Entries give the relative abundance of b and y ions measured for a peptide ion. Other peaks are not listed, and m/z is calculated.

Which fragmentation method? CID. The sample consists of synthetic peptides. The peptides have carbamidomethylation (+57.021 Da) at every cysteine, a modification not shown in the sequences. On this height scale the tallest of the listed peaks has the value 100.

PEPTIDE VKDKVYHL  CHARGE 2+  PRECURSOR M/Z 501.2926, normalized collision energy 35
228.171 19 b2
269.161 14 y2
343.198 12 b3
387.711 2 y6^2+
432.224 15 y3
435.745 100 b7^2+
451.758 53 y7^2+
471.293 8 b4
531.293 11 y4
570.361 7 b5
659.388 19 y5
733.424 10 b6
774.414 89 y6
870.483 3 b7
902.509 3 y7

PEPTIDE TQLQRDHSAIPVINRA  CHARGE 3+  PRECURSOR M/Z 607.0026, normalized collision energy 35
230.114 2 b2
335.206 15 y6^2+
440.225 5 b7^2+
473.283 7 y4
483.741 12 b8^2+
519.260 55 b9^2+
539.312 3 y10^2+
572.352 5 y5
575.802 71 b10^2+
624.328 2 b11^2+
669.404 100 y6
673.862 2 b12^2+
674.876 2 y12^2+
730.404 2 b13^2+
738.905 3 y13^2+
742.384 2 b6
782.488 6 y7
787.426 1 b14^2+
795.447 11 y14^2+
853.525 4 y8
879.443 1 b7
940.557 3 y9
1037.512 2 b9
1150.596 6 b10

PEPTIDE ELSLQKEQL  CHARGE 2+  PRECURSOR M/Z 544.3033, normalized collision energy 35
243.134 31 b2
260.160 14 y2
330.166 9 b3
379.724 25 y6^2+
389.203 6 y3
414.727 18 b7^2+
423.240 24 y7^2+
443.250 7 b4
478.756 84 b8^2+
517.298 100 y4
571.309 14 b5
645.357 79 y5
699.404 4 b6
758.441 22 y6
828.446 25 b7
845.473 62 y7
956.505 13 b8

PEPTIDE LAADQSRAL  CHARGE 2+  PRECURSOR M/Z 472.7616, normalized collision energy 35
185.128 37 b2
203.139 10 y2
256.166 11 b3
287.669 4 y5^2+
345.182 2 y6^2+
359.240 12 y3
371.193 28 b4
380.701 28 y7^2+
407.214 23 b8^2+
416.220 19 y8^2+
446.272 36 y4
499.251 8 b5
574.331 29 y5
586.283 3 b6
689.358 33 y6
742.384 19 b7
760.395 100 y7
813.421 7 b8
831.432 13 y8

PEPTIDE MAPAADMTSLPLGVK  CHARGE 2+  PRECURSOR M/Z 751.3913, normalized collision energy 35
303.203 2 y3
442.212 4 b5
473.276 2 y9^2+
513.340 14 y5
557.239 1 b6
601.826 2 y12^2+
626.424 5 y6
650.352 100 y13^2+
685.871 2 y14^2+
688.279 4 b7
713.456 5 y7
789.327 2 b8
814.503 5 y8
876.359 4 b9
945.544 2 y9
989.443 7 b10
1060.571 6 y10
1131.608 3 y11
1199.580 1 b12
1355.670 3 b14

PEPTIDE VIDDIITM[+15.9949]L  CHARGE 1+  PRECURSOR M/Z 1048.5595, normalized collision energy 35
380.185 8 y3
443.214 15 b4
493.269 13 y4
556.298 38 b5
606.353 5 y5
669.382 40 b6
770.429 25 b7
836.407 7 y7
917.465 100 b8
949.491 1 y8

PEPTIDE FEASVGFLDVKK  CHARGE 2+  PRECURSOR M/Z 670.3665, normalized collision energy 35
275.208 4 y2
277.118 30 b2
348.155 15 b3
374.276 11 y3
375.231 2 y6^2+
435.187 6 b4
453.276 4 y8^2+
489.303 14 y4
496.792 4 y9^2+
532.311 63 y10^2+
534.256 6 b5
591.277 1 b6
596.832 8 y11^2+
597.314 1 b11^2+
602.387 13 y5
738.346 1 b7
749.456 14 y6
806.477 100 y7
851.430 2 b8
905.545 27 y8
966.457 10 b9
992.578 33 y9
1063.615 48 y10
1065.525 5 b10
1193.620 7 b11